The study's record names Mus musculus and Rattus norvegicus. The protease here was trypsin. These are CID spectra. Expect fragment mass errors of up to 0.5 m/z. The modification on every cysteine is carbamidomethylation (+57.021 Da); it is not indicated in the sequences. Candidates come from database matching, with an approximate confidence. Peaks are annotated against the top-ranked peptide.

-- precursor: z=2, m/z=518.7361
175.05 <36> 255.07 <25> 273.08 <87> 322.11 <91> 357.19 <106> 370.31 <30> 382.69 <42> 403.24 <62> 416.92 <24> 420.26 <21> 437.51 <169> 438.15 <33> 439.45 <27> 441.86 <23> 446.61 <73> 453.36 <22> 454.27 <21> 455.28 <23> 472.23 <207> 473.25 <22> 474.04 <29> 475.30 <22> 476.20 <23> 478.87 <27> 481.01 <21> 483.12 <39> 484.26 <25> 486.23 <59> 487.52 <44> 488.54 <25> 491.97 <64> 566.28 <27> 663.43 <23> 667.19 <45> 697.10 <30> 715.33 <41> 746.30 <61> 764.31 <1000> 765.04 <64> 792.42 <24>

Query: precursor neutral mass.
Multiplying (m/z − 1.00728) by 2 gives a neutral mass of 1035.458 Da.

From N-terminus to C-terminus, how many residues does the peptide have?
9 amino acid residues.

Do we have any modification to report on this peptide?
No, none to report.

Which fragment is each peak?
y1 (175.05), y2 (322.11), y4 (566.28), y5 (667.19), y6 (764.31), b3 (273.08), b4 (370.31), b7 (715.33), y6-H2O (746.30), b3-H2O (255.07), y3 or y7-H2O²⁺ (437.51)

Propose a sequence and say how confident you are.
SGQPTEDFR
Estimated probability: 0.99